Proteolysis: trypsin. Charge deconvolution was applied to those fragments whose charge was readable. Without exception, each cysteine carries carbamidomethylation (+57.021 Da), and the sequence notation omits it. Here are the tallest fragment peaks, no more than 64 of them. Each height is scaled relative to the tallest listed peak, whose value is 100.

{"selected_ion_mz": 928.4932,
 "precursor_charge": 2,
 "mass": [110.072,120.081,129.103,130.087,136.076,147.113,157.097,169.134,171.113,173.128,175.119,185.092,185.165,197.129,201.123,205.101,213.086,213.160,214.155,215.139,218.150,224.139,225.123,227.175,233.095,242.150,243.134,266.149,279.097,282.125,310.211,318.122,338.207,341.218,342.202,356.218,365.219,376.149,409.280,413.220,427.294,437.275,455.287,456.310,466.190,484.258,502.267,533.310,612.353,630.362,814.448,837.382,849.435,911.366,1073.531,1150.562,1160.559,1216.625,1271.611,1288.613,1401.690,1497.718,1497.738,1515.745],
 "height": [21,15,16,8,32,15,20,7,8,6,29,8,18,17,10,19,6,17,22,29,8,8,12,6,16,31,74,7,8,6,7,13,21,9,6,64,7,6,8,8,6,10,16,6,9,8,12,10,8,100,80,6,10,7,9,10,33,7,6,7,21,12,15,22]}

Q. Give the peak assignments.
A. 147.113 = y1 +K, 218.150 = y2 +A, 365.219 = y3 +F, 533.310 = y5 +PA, 630.362 = y6 +P, 814.448 = y8 +PS, 1073.531 = y11 +GSD, 1160.559 = y12 +S, 1288.613 = y13 +Q, 1401.690 = y14 +L, 243.134 = b2 +EL, 356.218 = b3 +L, 455.287 = b4 +V, 129.103 = y1-H2O, 130.087 = y1-NH3, 201.123 = y2-NH3, 225.123 = b2-H2O, 338.207 = b3-H2O, 437.275 = b4-H2O, 215.139 = a2, 427.294 = a4, 157.097 = int PS-CO, 185.092 = int PS, 185.165 = int LV-CO, 213.086 = int DP, 213.160 = int LV, 214.155 = int LQ-CO, 227.175 = int LL, 242.150 = int LQ, 266.149 = int PPA, 341.218 = int VLQ, 413.220 = int PPAF, 484.258 = int PPAFA, 120.081 = imm F

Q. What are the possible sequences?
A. ELLVLQSGSDPSPPAFAK
Conf.: very strong

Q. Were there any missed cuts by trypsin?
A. No site was missed.

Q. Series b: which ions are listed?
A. b2, b3 and b4.

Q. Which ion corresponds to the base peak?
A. That peak, m/z 630.362, is y6: the last 6 residues (PPAFAK), charge 1+.

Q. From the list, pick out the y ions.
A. y1, y2, y3, y5, y6, y8, y11, y12, y13 and y14.